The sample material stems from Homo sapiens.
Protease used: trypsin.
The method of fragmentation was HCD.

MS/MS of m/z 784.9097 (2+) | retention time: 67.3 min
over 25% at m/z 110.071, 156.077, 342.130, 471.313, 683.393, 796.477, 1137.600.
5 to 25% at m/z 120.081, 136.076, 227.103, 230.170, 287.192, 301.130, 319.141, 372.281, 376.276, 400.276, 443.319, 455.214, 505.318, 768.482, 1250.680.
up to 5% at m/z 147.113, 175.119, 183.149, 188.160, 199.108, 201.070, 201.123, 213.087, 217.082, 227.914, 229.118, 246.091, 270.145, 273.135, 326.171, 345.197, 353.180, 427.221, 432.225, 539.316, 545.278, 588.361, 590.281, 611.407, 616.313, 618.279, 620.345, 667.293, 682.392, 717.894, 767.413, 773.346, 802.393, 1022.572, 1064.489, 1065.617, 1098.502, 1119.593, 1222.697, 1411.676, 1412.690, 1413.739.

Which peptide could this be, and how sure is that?
[+229.1629]-GLAPDLPEDLYH
Posterior probability: 0.99

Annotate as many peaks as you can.
- y1, 156.08
- b5, 683.39
- imm. H, 110.07
- b6, 796.48
- b3, 471.31
- b9, 1137.60
- int(PED), 342.13
- b2, 400.28
- y2, 319.14
- imm. Y, 136.08
- intact tag, 230.17
- y2-H2O, 301.13
- a2, 372.28
- a6, 768.48
- b1, 287.19
- int(DLPE), 455.21
- int(PE), 227.10
- a3, 443.32
- b10, 1250.68
- int(PD), 213.09
- b8, 1022.57
- int(PDLPED), 667.29
- y6, 773.35
- int(PE-CO), 199.11
- y3, 432.23
- int(PDL), 326.17
- int(PEDLY), 618.28
- int(DL-CO), 201.12
- int(DL), 229.12
- a10, 1222.70
- y9, 1098.50
- b9-H2O, 1119.59
- b11, 1413.74